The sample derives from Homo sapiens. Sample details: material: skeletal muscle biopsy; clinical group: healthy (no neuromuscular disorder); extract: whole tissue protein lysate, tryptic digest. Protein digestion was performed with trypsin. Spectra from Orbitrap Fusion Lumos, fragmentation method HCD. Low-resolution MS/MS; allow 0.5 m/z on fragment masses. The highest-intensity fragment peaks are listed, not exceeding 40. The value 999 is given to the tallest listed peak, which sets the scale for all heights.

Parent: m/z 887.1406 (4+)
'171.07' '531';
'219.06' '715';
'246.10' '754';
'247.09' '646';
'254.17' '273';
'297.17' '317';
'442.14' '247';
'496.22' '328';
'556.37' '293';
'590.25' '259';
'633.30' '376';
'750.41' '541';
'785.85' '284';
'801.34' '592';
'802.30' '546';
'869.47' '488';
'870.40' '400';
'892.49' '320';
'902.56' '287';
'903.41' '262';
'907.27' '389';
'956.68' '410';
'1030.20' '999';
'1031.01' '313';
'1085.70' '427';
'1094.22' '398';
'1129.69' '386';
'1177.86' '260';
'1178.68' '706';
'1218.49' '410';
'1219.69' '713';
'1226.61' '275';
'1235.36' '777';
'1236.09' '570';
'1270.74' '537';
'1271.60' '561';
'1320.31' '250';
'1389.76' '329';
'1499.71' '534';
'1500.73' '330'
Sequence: DMAGSC(+57.02)VDAVAGGPAQFEC(+57.02)ETSEAHVHVHWYK (90%)
Modifications: carbamidomethylation on C6 and carbamidomethylation on C19
Bond coverage: 11 of 31
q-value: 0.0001
Neutral mass: 3544.533 Da
Residues the ladder does not order: D1-A9, E18-V26, H27-V28, W30-K32
Fragment assignments: {"y16++": 1030.20, "y21++": 1235.36, "a2": 219.06, "y22++": 1270.74, "y6": 869.47, "y15++": 956.68, "y17++": 1094.22, "b9": 907.27, "y18++": 1129.69, "y4": 633.30, "y3": 496.22, "y19+++": 785.85, "y19++": 1177.86, "y23++": 1320.31}